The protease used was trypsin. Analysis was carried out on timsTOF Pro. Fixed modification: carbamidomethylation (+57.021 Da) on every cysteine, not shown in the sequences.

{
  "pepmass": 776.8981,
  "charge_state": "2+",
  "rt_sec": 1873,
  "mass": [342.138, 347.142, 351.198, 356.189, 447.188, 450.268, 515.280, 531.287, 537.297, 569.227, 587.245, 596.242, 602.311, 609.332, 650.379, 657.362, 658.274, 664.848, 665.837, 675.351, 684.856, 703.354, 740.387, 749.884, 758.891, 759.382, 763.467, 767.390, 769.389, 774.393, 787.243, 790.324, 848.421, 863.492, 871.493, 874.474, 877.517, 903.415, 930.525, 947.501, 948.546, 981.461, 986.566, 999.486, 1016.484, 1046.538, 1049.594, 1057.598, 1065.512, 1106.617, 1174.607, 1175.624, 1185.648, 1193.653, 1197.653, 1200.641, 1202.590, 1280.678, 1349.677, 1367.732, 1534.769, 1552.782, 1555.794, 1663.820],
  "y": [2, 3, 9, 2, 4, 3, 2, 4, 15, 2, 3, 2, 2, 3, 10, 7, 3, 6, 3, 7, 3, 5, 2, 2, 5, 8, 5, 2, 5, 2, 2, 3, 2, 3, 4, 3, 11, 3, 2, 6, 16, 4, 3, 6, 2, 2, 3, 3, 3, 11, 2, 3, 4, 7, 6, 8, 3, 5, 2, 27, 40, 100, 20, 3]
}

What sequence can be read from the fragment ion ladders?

Precursor m/z = 776.8981, charge = 2+, neutral mass = 1551.782 Da.

y series from the C-terminal end, starting value H2O + H+ (19.018):
y ion 351.198: +332.180 = residues left unassigned
y ion 450.268: +99.070 = V
y ion 537.297: +87.029 = S
y ion 650.379: +113.082 = L/I
y ion 763.467: +113.088 = L/I
y ion 877.517: +114.050 = N
y ion 948.546: +71.029 = A
y ion 1049.594: +101.048 = T
y ion 1106.617: +57.023 = G
y ion 1193.653: +87.036 = S
y ion 1280.678: +87.025 = S
From the final y ion to the whole peptide (MH+): 272.11 = residues left unassigned

The b ladder begins at 1.007 (a proton) and is read from the N-terminus:
b ion 447.188: +446.181 = residues left unassigned
b ion 790.324: +343.136 = residues left unassigned
b ion 903.415: +113.091 = L/I
b ion 1016.484: +113.069 = L/I
b ion 1202.590: +186.106 = a gap that may be S + V (this step gives no order)
b ion 1349.677: +147.087 = F
Subtract the last b ion from the whole peptide (MH+, less water): 185.10 = a gap that may be G + K (this step gives no order)

These steps get as far as <272.11>SSGTANLLSVF<185.10>, leaving the gaps open. L is written for L/I.

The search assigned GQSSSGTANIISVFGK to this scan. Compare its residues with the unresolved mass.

272.11: GQS, 272.112 by calculation
185.10: GK, 185.116 by calculation
The peptide's calculated mass is 1551.789 Da.

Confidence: 0.99
Interpreted peaks:
mz,ion
342.138,b(4)-H2O
351.198,y(3)
447.188,b(5)
450.268,y(4)
537.297,y(5)
587.245,b(7)-H2O
650.379,y(6)
658.274,b(8)-H2O
675.351,y(14)-H2O++
763.467,y(7)
790.324,b(9)
877.517,y(8)
903.415,b(10)
930.525,y(9)-H2O
948.546,y(9)
999.486,b(11)-NH3
1016.484,b(11)
1049.594,y(10)
1106.617,y(11)
1174.607,a(13)
1175.624,y(12)-H2O
1193.653,y(12)
1202.590,b(13)
1280.678,y(13)
1349.677,b(14)
1367.732,y(14)
1552.782,precursor